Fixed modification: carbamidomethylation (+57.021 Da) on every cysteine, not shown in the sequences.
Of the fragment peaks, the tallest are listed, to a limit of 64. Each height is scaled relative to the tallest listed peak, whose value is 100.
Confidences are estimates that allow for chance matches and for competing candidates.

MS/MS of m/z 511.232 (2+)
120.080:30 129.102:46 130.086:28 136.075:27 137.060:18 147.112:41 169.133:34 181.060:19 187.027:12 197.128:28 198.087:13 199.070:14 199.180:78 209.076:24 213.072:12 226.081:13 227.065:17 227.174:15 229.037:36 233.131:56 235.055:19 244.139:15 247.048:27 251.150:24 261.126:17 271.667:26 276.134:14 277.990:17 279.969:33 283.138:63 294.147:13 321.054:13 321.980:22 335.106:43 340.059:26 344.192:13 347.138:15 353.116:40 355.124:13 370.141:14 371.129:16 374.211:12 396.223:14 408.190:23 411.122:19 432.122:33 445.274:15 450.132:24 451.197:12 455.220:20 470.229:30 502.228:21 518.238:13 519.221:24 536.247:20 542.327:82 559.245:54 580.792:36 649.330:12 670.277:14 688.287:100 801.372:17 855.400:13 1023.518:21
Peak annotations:
mz,ion
147.11,y1 +K
294.15,y2 +M[+15.9949]
408.19,y3 +N
536.25,y4 +Q
649.33,y5 +I
129.10,y1-H2O
130.09,y1-NH3
276.13,y2-H2O
344.19,y3-CH4SO
518.24,y4-H2O
519.22,y4-NH3
226.08,b2-H2O
227.07,b2-NH3
355.12,b3-H2O
502.23,prec-H2O^2
Plausible peptides:
- QDEIQNM[+15.9949]K | 90%
Modifications: oxidation on M7 | Formula: C40H68N12O17S | Matched intensity: 18% | Bonds covered: 5 of 7 | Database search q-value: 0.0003 | Observed mass: 1020.449 Da | Specificity: one end was not made by the enzyme | Residues the ladder does not order: Q1-E3

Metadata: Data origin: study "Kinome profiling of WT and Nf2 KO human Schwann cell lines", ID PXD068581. Taxonomy: Homo sapiens. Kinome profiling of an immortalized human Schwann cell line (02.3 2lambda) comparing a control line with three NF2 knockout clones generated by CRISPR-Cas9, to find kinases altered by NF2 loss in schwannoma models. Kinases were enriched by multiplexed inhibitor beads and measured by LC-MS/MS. Sample details: strain: hTERT ipn02.3 2lambda Schwann cell line; material: cultured Schwann cells; genotype: NF2 knockout; clone: NF2 knockout clone 3; medium: DMEM with 10% fetal bovine serum; extract: multiplexed kinase inhibitor bead (MIB) enrichment. Proteolysis: trypsin. Acquisition: HCD on Q Exactive HF.